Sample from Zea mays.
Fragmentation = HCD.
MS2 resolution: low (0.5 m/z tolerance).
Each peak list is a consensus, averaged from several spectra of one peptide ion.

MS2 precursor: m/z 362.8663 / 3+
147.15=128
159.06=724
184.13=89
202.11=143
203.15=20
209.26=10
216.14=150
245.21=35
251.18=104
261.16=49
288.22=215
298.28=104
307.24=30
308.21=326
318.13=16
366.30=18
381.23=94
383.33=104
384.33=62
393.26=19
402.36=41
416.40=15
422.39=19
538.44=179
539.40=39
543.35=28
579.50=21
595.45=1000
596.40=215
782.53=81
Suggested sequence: SAFWGHLLR, probability 95%
PTMs: none | Elemental formula: C52H75N15O11 | Calculated monoisotopic mass: 1085.5770 Da | Cleavages seen: 3 of 8
Fragment matches:
y2: 288.22
y5++: 298.28
y3-H2O: 383.33
y4: 538.44
y4 13C: 539.40
y5: 595.45
y5 13C: 596.40